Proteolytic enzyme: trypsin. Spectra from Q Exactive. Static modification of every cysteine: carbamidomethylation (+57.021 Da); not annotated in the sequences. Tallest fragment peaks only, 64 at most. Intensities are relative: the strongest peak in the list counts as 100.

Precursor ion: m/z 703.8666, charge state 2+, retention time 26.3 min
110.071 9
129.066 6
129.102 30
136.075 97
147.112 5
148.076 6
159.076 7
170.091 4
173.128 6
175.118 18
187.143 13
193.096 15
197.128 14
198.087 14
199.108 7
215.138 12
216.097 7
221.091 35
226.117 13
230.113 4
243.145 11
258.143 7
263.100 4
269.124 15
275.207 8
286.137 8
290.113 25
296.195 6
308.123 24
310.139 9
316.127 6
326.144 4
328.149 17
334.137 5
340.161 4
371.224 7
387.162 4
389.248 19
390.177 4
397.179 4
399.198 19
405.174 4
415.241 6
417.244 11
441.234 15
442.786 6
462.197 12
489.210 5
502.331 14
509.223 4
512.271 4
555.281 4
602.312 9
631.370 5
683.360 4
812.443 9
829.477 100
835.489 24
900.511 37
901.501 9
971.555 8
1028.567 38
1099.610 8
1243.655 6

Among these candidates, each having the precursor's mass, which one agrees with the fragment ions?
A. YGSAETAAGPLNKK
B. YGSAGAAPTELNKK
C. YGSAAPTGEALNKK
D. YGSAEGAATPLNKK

Choice B, YGSAGAAPTELNKK. Per candidate, the matched b and y ions number 9 for A, 14 for B, 9 for C and 9 for D.

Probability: 99%
Assignments: 147.11 y1 | 275.21 y2 | 389.25 y3 | 502.33 y4 | 631.37 y5 | 829.48 y7 | 415.24 y7(2+) | 900.51 y8 | 971.56 y9 | 1028.57 y10 | 1099.61 y11 | 1243.66 y13 | 221.09 b2 | 308.12 b3 | 129.10 y1-H2O | 812.44 y7-NH3 | 290.11 b3-H2O | 489.21 b6-H2O | 193.10 a2 | 129.07 int(AG) | 159.08 int(SA) | 198.09 int(GSA-H2O) | 199.11 int(PT) | 216.10 int(GSA) | 243.15 int(NK) | 310.14 int(PTE-H2O) | 328.15 int(PTE) | 441.23 int(PTEL) | 136.08 imm. Y